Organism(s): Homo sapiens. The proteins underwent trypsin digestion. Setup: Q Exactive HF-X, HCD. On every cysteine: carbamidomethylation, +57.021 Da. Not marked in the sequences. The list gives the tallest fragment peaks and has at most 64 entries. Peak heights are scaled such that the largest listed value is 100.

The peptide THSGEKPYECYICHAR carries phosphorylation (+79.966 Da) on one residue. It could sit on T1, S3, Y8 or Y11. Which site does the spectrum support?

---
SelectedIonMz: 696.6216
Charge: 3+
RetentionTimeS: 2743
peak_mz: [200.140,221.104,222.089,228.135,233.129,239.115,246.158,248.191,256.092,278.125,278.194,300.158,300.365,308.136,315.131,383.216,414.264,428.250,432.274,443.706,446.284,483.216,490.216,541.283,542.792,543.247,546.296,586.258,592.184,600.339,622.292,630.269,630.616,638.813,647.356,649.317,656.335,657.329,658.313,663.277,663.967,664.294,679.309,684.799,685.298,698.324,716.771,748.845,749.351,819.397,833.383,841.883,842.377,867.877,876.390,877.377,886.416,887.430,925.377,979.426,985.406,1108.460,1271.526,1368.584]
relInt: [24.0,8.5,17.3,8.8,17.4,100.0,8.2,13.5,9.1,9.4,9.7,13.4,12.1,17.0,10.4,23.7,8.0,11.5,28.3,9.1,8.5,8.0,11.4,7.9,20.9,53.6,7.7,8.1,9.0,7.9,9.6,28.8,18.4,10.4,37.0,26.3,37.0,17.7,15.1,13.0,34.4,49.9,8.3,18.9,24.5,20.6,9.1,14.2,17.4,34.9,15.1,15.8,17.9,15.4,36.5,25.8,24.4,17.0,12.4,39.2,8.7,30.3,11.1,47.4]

Agreement with b2+ at 239.115 and y14++ at 925.377 is found for S3 but not for T1. The ions y10++ at 684.799, y13++ at 841.883 and y10+ at 1368.584 fit S3 and not Y8. The observation of y6+ at 819.397, y7+ at 979.426 and y10+ at 1368.584 is consistent with S3 and inconsistent with Y11. Position of the modification: S3. Written out: THS(+79.97)GEKPYECYICHAR.

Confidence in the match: near certain
Identified fragments: 246.158 -> y2+ | 383.216 -> y3+ | 543.247 -> y4+ | 656.335 -> y5+ | 819.397 -> y6+ | 979.426 -> y7+ | 490.216 -> y7++ | 1108.460 -> y8+ | 1271.526 -> y9+ | 1368.584 -> y10+ | 684.799 -> y10++ | 748.845 -> y11++ | 841.883 -> y13++ | 925.377 -> y14++ | 239.115 -> b2+ | 592.184 -> b5+ | 716.771 -> b11++ | 876.390 -> y14-H3PO4++ | 985.406 -> y15-NH3++ | 221.104 -> b2-H2O+ | 308.136 -> b3-H3PO4+ | 622.292 -> b6-H3PO4+ | 663.967 -> precursor-H3PO4+++ | 685.298 -> y10++ 13C | 749.351 -> y11++ 13C